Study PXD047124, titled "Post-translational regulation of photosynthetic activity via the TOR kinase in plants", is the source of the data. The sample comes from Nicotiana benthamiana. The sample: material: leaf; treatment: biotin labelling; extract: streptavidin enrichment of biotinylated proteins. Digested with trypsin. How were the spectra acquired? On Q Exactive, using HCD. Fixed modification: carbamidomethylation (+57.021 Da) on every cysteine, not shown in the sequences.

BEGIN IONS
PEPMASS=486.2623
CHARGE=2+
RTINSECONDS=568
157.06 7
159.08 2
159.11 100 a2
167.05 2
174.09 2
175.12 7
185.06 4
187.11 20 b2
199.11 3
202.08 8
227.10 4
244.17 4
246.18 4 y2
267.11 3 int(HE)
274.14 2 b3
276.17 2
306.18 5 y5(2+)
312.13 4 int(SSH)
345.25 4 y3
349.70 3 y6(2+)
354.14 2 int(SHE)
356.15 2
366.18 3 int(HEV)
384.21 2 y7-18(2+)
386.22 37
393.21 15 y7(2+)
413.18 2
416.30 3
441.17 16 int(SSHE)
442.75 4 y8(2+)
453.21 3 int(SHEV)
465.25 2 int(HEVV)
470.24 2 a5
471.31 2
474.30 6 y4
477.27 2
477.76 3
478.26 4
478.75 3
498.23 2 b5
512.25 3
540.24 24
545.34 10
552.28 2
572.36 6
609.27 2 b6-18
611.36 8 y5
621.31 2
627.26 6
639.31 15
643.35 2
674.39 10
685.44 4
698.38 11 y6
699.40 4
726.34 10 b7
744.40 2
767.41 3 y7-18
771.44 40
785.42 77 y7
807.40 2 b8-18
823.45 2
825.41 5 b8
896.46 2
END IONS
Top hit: SVSSHEVVK
Conf.: 0.99
Mods: none
Formula: C41H70N12O15
Calculated mass: 970.5084 Da
Share of listed intensity explained: 58%
Observed mass: 970.510 Da